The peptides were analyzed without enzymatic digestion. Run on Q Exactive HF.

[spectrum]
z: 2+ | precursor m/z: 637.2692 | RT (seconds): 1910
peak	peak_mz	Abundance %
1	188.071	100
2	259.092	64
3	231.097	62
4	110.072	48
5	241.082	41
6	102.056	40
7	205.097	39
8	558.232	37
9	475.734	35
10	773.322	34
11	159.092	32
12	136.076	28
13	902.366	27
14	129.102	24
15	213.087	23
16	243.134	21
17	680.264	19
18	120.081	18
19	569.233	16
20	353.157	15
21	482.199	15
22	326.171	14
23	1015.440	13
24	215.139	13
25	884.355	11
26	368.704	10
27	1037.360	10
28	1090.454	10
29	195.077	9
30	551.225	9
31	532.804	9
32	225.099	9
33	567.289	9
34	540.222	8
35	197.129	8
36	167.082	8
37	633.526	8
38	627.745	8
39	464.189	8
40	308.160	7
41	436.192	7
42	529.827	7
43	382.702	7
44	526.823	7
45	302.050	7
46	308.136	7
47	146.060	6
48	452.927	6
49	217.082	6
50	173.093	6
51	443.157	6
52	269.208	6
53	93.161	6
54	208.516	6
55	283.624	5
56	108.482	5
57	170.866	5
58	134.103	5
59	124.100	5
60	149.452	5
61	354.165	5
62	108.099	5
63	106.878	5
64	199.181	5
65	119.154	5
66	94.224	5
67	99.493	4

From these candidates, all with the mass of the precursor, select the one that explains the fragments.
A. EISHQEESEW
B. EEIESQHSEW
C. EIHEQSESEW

EEIESQHSEW, candidate B.

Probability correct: 0.99
Peak labels:
m/z 205.097: y1
m/z 558.232: y4
m/z 773.322: y6
m/z 902.366: y7
m/z 1015.440: y8
m/z 259.092: b2
m/z 540.222: y4-H2O
m/z 884.355: y7-H2O
m/z 241.082: b2-H2O
m/z 354.165: b3-H2O
m/z 102.056: a1
m/z 231.097: a2
m/z 215.139: int. EI-CO
m/z 217.082: int. ES
m/z 225.099: int. HS
m/z 243.134: int. EI
m/z 353.157: int. SQH
m/z 482.199: int. ESQH
m/z 110.072: H immonium
m/z 159.092: W immonium